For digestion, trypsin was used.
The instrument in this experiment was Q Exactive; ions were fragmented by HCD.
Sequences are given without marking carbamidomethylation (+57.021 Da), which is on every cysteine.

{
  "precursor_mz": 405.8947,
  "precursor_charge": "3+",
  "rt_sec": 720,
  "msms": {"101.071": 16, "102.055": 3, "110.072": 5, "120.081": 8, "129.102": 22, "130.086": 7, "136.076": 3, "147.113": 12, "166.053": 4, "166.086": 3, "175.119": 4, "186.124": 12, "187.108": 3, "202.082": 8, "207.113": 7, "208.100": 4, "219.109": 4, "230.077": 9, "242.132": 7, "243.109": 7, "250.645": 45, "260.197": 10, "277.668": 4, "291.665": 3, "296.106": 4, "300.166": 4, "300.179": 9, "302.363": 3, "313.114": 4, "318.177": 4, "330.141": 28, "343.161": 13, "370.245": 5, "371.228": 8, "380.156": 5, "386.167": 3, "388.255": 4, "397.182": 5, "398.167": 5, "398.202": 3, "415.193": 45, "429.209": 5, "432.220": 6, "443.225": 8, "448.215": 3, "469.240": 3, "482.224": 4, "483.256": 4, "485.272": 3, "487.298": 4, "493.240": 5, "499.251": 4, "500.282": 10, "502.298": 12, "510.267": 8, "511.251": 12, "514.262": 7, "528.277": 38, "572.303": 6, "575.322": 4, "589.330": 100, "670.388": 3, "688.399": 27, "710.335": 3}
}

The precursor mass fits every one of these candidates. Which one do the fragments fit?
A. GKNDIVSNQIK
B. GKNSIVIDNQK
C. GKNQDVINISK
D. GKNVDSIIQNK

A; GKNDIVSNQIK. Series b and y, matched ions: 11 for A, 6 for B, 3 for C and 5 for D.

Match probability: 99%
Peak identities:
101.071	imm(Q)
129.102	y1-18
130.086	y1-17
147.113	y1
186.124	b2
187.108	internal VS
202.082	internal SN
208.100	b4(2+)
230.077	internal ND
243.109	internal NQ
260.197	y2
300.166	b3
330.141	internal SNQ
343.161	internal NDI
370.245	y3-18
371.228	y3-17
388.255	y3
397.182	b4-18
398.167	b4-17
415.193	b4
429.209	internal VSNQ
443.225	internal SNQI
485.272	y4-17
500.282	a5
502.298	y4
510.267	b5-18
511.251	b5-17
528.277	b5
572.303	y5-17
589.330	y5
670.388	y6-18
688.399	y6